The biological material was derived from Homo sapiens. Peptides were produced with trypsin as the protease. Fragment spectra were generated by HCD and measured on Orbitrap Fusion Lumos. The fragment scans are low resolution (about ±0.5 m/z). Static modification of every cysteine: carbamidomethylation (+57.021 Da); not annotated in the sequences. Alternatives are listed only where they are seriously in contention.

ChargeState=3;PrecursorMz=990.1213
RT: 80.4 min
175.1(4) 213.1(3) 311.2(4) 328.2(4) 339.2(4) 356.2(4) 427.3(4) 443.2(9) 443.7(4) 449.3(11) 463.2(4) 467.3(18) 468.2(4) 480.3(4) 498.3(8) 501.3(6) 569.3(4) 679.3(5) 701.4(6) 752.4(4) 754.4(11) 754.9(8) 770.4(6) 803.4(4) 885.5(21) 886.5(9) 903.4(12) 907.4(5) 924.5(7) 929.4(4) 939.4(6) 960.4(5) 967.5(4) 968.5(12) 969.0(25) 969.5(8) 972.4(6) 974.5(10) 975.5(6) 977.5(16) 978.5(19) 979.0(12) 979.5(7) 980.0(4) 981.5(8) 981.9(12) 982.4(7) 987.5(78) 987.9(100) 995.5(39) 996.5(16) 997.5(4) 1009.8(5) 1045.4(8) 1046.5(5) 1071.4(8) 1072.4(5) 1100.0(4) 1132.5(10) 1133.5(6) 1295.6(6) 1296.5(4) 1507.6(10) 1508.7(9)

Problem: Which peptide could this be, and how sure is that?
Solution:
1) QAQVATGGGPGAPPGSQPDYSAAW(ox)AEYYR [90%]

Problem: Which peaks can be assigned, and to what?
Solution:
  175.1 y1
  311.2 b3-NH3
  328.2 b3
  427.3 b4
  480.3 b5-H2O
  498.3 b5
  501.3 y3
  701.4 y5
  752.4 b9-H2O
  754.4 y12++
  770.4 b9
  885.5 y6-H2O
  886.5 y6-H2O 13C
  903.4 y6
  907.4 b11-NH3
  924.5 b11
  967.5 a12
  974.5 y7
  975.5 y7 13C
  977.5 b12-H2O
  978.5 b12-NH3 or y17-H2O++
  987.9 y17++
  995.5 b12
  996.5 b12 13C
  1045.4 y8
  1046.5 y8 13C
  1100.0 y20++
  1132.5 y9
  1133.5 y9 13C
  1295.6 y10
  1296.5 y10 13C
  1507.6 y12
  1508.7 y12 13C

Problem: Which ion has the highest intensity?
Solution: That's y17++ at m/z 987.9, in other words the last 17 residues (PPGSQPDYSAAWAEYYR), charge 2+.

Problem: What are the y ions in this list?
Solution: y1, y3, y5, y6, y7, y8, y9, y10, y12, y17 and y20.

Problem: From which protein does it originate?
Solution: Far upstream element-binding protein 2 (KHSRP, Q92945), residues 655 to 683.

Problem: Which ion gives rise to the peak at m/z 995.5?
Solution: That peak, m/z 995.5, is b12: the first 12 residues (QAQVATGGGPGA), charge 1+.